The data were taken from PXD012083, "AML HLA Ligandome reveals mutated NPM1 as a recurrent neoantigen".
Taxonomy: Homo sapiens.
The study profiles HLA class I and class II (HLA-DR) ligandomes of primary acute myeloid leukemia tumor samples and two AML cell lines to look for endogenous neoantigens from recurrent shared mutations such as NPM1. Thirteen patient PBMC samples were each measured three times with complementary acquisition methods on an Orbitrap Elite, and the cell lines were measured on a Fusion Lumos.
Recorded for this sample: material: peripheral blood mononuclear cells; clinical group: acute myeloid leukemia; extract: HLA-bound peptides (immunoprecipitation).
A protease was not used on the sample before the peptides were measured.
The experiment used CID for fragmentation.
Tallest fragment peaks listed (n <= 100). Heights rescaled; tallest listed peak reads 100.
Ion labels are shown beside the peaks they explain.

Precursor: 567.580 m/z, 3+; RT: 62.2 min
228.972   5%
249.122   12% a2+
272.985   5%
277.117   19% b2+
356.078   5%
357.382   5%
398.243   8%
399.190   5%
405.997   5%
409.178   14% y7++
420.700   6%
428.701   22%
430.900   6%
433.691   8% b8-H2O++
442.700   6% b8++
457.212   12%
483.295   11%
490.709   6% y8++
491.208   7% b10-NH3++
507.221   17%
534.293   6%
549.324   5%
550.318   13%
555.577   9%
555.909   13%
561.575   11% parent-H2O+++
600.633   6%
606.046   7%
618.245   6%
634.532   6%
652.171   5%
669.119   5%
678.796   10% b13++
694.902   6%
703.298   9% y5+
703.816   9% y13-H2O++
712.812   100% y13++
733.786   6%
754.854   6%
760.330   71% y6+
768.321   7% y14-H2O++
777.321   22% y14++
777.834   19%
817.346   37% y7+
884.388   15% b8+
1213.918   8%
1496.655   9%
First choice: FESRSGGYGGSRDYY, 99%
Mods: none; Formula: C74H101N21O26; Matched intensity: 59%; Protein: Cold-inducible RNA-binding protein (CIRBP, Q14011); Position in protein: 128-142; Taxon: Homo sapiens; Neutral mass: 1699.718 Da; Order not fixed by the main ion series: S3-G7, S11-D13